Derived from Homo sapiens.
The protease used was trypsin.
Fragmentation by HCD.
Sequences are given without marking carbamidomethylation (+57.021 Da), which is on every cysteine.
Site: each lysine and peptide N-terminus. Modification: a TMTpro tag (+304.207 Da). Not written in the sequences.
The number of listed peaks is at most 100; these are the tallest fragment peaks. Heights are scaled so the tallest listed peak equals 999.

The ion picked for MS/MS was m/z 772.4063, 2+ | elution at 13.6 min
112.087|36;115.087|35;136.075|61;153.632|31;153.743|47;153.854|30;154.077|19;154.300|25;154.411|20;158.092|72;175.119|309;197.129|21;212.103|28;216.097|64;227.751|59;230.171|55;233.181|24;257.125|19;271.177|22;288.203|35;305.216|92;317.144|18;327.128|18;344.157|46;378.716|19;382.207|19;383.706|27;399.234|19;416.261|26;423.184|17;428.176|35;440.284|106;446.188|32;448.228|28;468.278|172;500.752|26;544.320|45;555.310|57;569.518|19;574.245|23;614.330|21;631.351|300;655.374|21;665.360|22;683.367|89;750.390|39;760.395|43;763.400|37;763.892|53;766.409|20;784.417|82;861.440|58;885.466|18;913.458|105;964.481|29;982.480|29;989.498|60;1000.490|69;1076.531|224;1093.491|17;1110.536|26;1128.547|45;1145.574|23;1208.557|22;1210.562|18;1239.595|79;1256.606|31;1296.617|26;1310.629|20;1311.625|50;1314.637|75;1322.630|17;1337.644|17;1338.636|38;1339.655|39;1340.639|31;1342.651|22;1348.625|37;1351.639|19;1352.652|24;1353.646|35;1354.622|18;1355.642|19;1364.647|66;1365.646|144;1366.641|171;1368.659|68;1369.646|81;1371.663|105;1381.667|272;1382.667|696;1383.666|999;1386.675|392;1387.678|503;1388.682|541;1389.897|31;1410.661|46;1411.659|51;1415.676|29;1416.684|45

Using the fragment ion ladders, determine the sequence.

The precursor has m/z 772.4063 and charge 2+, which gives a neutral mass of 1542.798 Da.

y series read C-terminus first; origin at water plus a proton (19.018):
y1 175.119: +156.101 = R
y2 288.203: +113.084 = L/I
y3 416.261: +128.058 = Q
y4 544.320: +128.059 = Q
y5 631.351: +87.031 = S
y6 760.395: +129.044 = E
y7 861.440: +101.045 = T
y8 989.498: +128.058 = Q
y9 1076.531: +87.033 = S
From: last y ion; to: whole peptide (MH+); difference: 467.27 = Y with the terminal +304.21

b ions: N-terminus first, starting mass one proton (1.007):
b1 468.278: +467.271 = Y with the terminal +304.21
b2 555.310: +87.032 = S
b3 683.367: +128.057 = Q
b4 784.417: +101.050 = T
b5 913.458: +129.041 = E
b6 1000.490: +87.032 = S
b7 1128.547: +128.057 = Q
b8 1256.606: +128.059 = Q
Gap between the last b ion and the whole peptide (MH+, less water): 269.19 = perhaps L/I + R (order unknown)

The peptide assignment is YSQTESQQIR, for which the calculated mass is 1542.796 Da. Telling L from I takes more than these masses.

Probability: 99%
Peaks accounted for:
175.119 y1
288.203 y2
416.261 y3
544.320 y4
631.351 y5
760.395 y6
861.440 y7
989.498 y8
1076.531 y9
468.278 b1
555.310 b2
683.367 b3
784.417 b4
913.458 b5
1000.490 b6
1128.547 b7
1256.606 b8
158.092 y1-NH3
271.177 y2-NH3
399.234 y3-NH3
614.330 y5-NH3
665.360 b3-H2O
766.409 b4-H2O
982.480 b6-H2O
1110.536 b7-H2O
1352.652 b9-NH3
440.284 a1
655.374 a3
885.466 a5
763.400 precursor-H2O++
763.892 precursor-NH3++
317.144 int. SQT
344.157 int. SQQ
446.188 int. SQTE
112.087 R-NH3 immonium
136.075 Y immonium
305.216 intact tag
1353.646 b9-NH3 isotope